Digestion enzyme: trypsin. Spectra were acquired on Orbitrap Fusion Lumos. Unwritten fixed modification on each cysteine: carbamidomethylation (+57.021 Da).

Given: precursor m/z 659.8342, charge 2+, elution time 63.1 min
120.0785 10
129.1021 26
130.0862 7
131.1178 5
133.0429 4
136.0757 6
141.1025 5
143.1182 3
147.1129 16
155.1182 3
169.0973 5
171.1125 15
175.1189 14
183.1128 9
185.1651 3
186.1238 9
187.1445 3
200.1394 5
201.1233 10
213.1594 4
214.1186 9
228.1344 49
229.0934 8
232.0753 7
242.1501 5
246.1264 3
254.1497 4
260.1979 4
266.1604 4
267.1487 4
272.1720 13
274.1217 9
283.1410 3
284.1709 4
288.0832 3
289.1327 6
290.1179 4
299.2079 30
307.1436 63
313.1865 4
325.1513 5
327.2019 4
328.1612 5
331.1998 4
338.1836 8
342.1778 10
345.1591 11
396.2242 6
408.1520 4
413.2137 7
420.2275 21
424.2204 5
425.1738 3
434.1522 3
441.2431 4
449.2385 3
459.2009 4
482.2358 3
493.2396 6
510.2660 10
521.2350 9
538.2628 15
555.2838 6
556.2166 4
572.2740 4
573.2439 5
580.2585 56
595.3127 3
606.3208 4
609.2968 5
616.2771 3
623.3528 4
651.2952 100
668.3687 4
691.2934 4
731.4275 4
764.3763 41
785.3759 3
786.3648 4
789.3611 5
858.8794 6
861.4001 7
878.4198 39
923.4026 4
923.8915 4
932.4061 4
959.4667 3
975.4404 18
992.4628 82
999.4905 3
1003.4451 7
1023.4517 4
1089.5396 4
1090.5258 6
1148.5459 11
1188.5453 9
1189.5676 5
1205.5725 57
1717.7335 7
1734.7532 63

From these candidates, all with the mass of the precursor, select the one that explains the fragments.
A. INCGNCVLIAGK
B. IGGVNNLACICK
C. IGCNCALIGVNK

It's B: IGGVNNLACICK. The number of matched b and y ions is 3 for A, 16 for B and 4 for C.

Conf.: near certain
Identified fragments: y5 651.2952 | y8 992.4628 | y2 307.1436 | y11 1205.5725 | y4 580.2585 | b3 228.1344 | y6 764.3763 | y7 878.4198 | a4 299.2079 | y1-H2O 129.1021 | y3 420.2275 | y8-NH3 975.4404 | y1 147.1129 | b6-NH3 538.2628 | b2 171.1125 | y10 1148.5459 | internal LAC 345.1591 | internal NNL 342.1778 | internal VN-CO 186.1238 | internal VN 214.1186 | y11-NH3 1188.5453 | internal CI 274.1217 | internal NN 229.0934 | y7-NH3 861.4001 | internal NNLA 413.2137 | internal AC 232.0753 | y1-NH3 130.0862 | y2-H2O 289.1327 | b6 555.2838 | a3 200.1394 | b5-NH3 424.2204 | internal VNN 328.1612 | b5 441.2431 | b7 668.3687 | b4 327.2019 | Imm-C(cam) 133.0429 | internal NLAC 459.2009 | y2-NH3 290.1179 | internal CI-CO 246.1264 | a2 143.1182 | internal CIC 434.1522